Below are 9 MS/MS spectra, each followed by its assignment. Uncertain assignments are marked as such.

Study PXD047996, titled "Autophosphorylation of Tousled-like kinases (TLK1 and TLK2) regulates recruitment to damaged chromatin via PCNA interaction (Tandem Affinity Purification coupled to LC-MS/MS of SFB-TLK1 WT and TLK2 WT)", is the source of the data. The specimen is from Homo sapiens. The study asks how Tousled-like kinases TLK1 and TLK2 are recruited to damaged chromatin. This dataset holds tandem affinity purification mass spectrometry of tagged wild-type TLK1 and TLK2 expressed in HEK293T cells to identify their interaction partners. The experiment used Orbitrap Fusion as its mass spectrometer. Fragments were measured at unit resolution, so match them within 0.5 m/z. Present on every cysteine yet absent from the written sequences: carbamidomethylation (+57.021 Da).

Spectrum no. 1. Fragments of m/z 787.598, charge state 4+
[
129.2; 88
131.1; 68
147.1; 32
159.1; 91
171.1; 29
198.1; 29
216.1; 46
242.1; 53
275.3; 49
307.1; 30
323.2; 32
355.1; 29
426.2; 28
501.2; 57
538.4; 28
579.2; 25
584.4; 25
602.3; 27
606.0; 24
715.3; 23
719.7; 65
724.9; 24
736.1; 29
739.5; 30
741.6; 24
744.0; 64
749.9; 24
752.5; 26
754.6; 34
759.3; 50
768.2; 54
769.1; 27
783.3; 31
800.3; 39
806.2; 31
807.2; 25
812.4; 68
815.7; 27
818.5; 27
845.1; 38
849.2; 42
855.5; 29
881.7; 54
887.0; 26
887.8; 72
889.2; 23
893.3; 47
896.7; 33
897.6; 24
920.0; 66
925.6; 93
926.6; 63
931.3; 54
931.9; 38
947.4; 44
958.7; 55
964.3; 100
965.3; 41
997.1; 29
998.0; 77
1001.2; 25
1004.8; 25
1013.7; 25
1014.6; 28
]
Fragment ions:
- 147.1: y1 +K
- 275.3: y2 +K
- 501.2: y4 +PE
- 602.3: y5 +T
- 818.5: y7 +SE
- 947.4: y8 +E
- 538.4: y9^2 +K
- 739.5: y13^2
- 768.2: y14^2 +G
- 579.2: y16^3 +SL
- 896.7: y17^2 +G
- 1013.7: y19^2 +SF
- 925.6: y25^3
- 159.1: b2 +AS
- 958.7: b27^3
- 1001.2: b28^3 +K
- 129.2: y1-H2O
- 584.4: y5-H2O
- 887.0: b18-H3PO4^2
- 131.1: a2
- 783.3: precursor-H2O^4
Candidate sequences:
  ASTNNES(ph)SNHSFGSLGSLSDKESETPEKK - 25%
  ASTNNESS(ph)NHSFGSLGSLSDKESETPEKK - 20%
  AST(ph)NNESSNHSFGSLGSLSDKESETPEKK - 20%
  ASTNNESSNHS(ph)FGSLGSLSDKESETPEKK - 15%
The peaks do not settle the modification site.

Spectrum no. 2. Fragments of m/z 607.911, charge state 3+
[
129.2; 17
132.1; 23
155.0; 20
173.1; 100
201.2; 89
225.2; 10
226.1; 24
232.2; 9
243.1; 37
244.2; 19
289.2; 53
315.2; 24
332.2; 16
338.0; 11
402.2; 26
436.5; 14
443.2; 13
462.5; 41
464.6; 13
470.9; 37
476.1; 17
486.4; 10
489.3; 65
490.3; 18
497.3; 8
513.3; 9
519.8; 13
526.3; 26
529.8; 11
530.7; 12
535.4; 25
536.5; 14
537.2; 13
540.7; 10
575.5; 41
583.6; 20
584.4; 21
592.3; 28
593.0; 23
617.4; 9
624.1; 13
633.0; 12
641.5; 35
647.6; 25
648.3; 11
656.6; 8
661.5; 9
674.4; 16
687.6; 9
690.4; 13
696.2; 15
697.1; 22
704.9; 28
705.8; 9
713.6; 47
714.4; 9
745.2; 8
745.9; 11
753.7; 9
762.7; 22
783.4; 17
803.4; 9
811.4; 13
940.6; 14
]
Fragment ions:
- 232.2: y2 +GR
- 289.2: y3 +G
- 489.3: y5 +SI
- 617.4: y6 +K
- 674.4: y7 +G
- 338.0: y7^2
- 690.4: y12^2
- 811.4: y14^2 +NQ
- 201.2: b2 +AE
- 315.2: b3 +N
- 443.2: b4 +Q
- 519.8: y10-H3PO4^2
- 641.5: y12-H3PO4^2
- 470.9: y13-H3PO4^3
- 173.1: a2
- 402.2: y4 or y8^2
- 584.4: y11-H3PO4^2 or y15^3
- 575.5: precursor-H3PO4^3
- 490.3: y5 iso1
Candidate sequences:
  AENQNES(ph)S(ph)QGKSIGGR - 99%
Chemical formula: C64H110N24O34P2
Calculated monoisotopic mass: 1820.7092 Da
From protein: Serine/threonine-protein kinase tousled-like 1 (TLK1, Q9UKI8)

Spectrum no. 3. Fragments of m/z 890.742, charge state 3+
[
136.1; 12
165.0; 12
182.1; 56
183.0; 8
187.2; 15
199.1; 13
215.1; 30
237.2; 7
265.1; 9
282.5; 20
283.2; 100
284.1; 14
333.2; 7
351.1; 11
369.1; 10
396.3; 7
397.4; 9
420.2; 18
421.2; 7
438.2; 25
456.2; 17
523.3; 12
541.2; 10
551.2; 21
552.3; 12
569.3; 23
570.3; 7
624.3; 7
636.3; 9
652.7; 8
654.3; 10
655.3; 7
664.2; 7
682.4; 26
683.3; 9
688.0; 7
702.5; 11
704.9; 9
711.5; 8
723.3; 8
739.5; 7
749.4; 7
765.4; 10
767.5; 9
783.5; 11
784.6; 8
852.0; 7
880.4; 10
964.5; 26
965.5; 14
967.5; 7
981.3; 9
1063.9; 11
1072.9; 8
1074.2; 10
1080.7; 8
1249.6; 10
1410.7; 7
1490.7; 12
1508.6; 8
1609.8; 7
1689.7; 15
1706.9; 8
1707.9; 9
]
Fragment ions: nothing assigned
Candidate sequences: none found

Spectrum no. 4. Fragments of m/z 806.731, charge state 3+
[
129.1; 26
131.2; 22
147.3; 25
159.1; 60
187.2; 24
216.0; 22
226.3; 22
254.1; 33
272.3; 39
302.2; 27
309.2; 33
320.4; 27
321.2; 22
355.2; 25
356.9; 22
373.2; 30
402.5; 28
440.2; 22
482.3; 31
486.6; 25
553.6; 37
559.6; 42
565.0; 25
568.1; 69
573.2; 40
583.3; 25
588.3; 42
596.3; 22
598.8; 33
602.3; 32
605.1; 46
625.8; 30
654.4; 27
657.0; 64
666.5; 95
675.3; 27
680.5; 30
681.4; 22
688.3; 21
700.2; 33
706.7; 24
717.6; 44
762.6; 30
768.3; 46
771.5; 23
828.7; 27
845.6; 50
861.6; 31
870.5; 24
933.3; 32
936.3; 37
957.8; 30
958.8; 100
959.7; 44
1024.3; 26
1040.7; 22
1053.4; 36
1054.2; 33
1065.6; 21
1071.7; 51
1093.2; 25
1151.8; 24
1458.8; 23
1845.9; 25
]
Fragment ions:
- 147.3: y1 +K
- 588.3: y5
- 717.6: y6 +E
- 845.6: y7 +Q
- 958.8: y8 +L
- 1071.7: y9 +I
- 226.3: b2 +KP
- 216.0: b4^2 +FG
- 129.1: y1-H2O
- 440.2: b8-H3PO4^2
- 187.2: b3^2 or y3^2
- 373.2: y3 or b3
- 568.1: b10-H3PO4^2 or b14^3
- 959.7: y8 iso1
Candidate sequences:
  KPFGHNQS(ph)QQDILQENTILK - 99%
Chemical formula: C102H165N30O36P
Calculated monoisotopic mass: 2417.1740 Da

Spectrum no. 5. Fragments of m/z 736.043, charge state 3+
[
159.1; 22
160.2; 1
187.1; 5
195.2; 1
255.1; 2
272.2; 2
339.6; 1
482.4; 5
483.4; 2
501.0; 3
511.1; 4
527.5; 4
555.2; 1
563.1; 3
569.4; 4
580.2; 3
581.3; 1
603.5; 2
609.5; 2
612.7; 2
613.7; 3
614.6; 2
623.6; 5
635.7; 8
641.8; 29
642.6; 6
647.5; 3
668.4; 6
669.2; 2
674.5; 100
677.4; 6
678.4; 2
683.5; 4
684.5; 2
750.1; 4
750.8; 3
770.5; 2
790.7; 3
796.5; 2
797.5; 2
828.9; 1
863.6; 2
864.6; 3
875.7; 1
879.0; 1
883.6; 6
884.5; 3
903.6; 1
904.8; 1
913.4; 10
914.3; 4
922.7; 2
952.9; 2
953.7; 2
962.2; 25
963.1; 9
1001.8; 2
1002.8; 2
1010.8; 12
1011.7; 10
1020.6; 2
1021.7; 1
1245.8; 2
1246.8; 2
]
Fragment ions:
- 482.4: y4
- 683.5: y6 +SN
- 796.5: y7 +L
- 883.6: y8 +S
- 511.1: y9^2 +H
- 1245.8: y11 +PQ
- 623.6: y11^2
- 750.8: y13^2 +SS(ph)
- 962.2: y17^2
- 1010.8: y18^2 +P
- 187.1: b2 +SV
- 863.6: b9-H3PO4
- 613.7: b12-H3PO4^2
- 159.1: a2
- 641.8: y17^3 or y18-H3PO4^3
- 674.5: y18^3 or y19-H3PO4^3
- 913.4: y16^2 or y17-H3PO4^2
- 483.4: y4 iso1
- 684.5: y6 iso1
- 884.5: y8 iso1
- 1246.8: y11 iso1
Candidate sequences:
  SVPPVARSS(ph)PQHSLSNPLPR - 80%
  SVPPVARS(ph)SPQHSLSNPLPR - 20%
The peaks do not settle the modification site.
From protein: Serine/threonine-protein kinase tousled-like 2 (TLK2, Q86UE8)

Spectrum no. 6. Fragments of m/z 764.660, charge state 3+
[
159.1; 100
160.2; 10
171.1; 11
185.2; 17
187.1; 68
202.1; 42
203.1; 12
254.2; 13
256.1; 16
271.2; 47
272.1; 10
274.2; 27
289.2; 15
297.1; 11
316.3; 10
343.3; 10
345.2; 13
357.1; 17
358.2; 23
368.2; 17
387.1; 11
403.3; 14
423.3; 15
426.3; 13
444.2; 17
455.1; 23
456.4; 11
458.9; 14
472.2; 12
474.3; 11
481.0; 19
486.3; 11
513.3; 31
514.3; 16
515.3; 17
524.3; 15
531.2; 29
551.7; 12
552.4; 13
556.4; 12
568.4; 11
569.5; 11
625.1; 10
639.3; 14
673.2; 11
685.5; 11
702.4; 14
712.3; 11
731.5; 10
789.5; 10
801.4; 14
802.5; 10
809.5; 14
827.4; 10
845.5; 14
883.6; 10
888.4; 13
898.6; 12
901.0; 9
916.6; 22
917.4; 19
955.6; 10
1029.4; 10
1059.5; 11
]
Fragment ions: nothing assigned
Candidate sequences: none found

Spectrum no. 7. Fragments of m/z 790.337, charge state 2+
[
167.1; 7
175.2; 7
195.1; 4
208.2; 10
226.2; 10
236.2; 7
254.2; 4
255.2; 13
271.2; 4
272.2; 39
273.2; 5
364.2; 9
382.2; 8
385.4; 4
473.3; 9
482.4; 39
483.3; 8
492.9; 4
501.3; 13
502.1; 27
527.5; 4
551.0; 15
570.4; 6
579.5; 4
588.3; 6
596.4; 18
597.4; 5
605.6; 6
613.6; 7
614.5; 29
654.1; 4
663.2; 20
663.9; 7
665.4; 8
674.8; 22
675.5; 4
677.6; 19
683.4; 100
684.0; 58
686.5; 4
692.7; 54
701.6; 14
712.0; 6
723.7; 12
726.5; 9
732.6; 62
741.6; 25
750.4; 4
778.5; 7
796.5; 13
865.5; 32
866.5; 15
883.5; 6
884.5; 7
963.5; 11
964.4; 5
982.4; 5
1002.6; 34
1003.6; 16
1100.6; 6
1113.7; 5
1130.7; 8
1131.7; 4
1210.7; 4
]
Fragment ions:
- 175.2: y1 +R
- 272.2: y2 +P
- 385.4: y3 +L
- 482.4: y4 +P
- 596.4: y5 +N
- 683.4: y6 +S
- 796.5: y7 +L
- 963.5: y8 +S(ph)
- 1100.6: y9 +H
- 551.0: y9^2
- 665.4: y6-H2O
- 778.5: y7-H2O
- 865.5: y8-H3PO4
- 473.3: y8-H2O^2
- 1002.6: y9-H3PO4
- 502.1: y9-H3PO4^2
- 1130.7: y10-H3PO4
- 614.5: y11-H3PO4^2
- 254.2: b3-H3PO4
- 382.2: b4-H3PO4
- 255.2: b2 or y2-NH3
- 741.6: precursor-H3PO4^2
- 483.3: y4 iso1
- 597.4: y5 iso1
- 866.5: y8-H3PO4 iso1
- 964.4: y8 iso1
- 1003.6: y9-H3PO4 iso1
- 1131.7: y10-H3PO4 iso1
Candidate sequences:
  SS(ph)PQHS(ph)LSNPLPR - 85%
  S(ph)SPQHS(ph)LSNPLPR - 10%
The peaks do not settle the modification site.
Chemical formula: C60H100N20O26P2
Calculated monoisotopic mass: 1578.6593 Da
From protein: Serine/threonine-protein kinase tousled-like 2 (TLK2, Q86UE8)

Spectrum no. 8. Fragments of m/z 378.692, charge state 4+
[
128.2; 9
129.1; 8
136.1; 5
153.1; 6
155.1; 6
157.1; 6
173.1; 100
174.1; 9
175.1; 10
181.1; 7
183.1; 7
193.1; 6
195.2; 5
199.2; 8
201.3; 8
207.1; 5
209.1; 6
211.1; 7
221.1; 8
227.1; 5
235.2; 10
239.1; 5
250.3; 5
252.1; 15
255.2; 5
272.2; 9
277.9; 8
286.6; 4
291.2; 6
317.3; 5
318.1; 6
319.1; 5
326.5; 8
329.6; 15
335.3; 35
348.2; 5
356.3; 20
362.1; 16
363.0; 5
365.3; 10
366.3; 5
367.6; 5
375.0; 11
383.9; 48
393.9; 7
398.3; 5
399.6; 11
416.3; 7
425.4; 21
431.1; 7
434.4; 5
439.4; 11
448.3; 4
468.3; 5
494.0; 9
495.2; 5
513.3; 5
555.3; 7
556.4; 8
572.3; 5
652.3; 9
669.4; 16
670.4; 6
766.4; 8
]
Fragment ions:
- 175.1: y1 +R
- 272.2: y2 +P
- 572.3: y5 +SGR
- 335.3: y6^2 +P
- 766.4: y7 +P
- 383.9: y7^2
- 201.3: b2 +SL
- 157.1: y1-H2O
- 555.3: y5-NH3
- 652.3: y6-NH3
- 425.4: y8-H3PO4^2
- 183.1: b2-H2O
- 173.1: a2
- 494.0: b10-H3PO4^2 or y9-H3PO4^2
- 669.4: y6 or b12^2
Candidate sequences:
  SLLNHT(ph)PPSGRPR - 75%
  S(ph)LLNHTPPSGRPR - 20%
The peaks do not settle the modification site.
From protein: Serine/threonine-protein kinase tousled-like 1 (TLK1, Q9UKI8)

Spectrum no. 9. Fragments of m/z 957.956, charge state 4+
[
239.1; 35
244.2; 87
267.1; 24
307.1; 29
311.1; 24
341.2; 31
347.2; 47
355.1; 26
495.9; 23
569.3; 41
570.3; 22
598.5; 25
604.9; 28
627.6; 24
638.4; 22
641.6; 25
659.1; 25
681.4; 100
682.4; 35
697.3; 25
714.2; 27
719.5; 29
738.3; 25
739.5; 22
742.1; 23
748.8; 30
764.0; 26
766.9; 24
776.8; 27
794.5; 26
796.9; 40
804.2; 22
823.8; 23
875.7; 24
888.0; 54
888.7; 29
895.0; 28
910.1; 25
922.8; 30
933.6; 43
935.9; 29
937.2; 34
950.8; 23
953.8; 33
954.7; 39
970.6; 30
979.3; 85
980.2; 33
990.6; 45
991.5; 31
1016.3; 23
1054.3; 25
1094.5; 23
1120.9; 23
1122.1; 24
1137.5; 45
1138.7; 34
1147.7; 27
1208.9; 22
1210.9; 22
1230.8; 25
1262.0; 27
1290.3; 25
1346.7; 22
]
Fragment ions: nothing assigned
Candidate sequences: unknown